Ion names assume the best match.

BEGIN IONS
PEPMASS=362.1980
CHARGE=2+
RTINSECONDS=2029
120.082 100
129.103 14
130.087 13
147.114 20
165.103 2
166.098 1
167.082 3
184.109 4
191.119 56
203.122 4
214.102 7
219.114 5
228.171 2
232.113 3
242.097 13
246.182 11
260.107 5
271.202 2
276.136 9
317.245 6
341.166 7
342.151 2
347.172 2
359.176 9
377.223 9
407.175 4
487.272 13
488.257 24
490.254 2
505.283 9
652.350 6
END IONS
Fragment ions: imm(F) (120.082) | y_1-H2O (129.103) | y_1-NH3 (130.087) | y_1 (147.114) | a_2 (191.119) | b_2 (219.114) | y_2-H2O (228.171) | int. QM-CO (232.113) | y_2 (246.182) | int. QM (260.107) | int. FQ (276.136) | b_3 (347.172) | int. QMV (359.176) | y_3 (377.223) | int. FQM (407.175) | y_4-H2O (487.272) | y_4-NH3 (488.257) | y_4 (505.283) | y_5 (652.350)
ID: AFQMVK
Confidence in the match: 0.99
Chemical formula: C33H54N8O8S
Monoisotopic mass: 722.3785 Da
Error: +4.0 ppm
Source protein: Dual specificity phosphatase 28 (DUSP28, Q4G0W2)
Position in protein: 129-134
Neutral mass: 722.381 Da

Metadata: The biological material was derived from Homo sapiens. Digestion: trypsin. Fragmentation | HCD.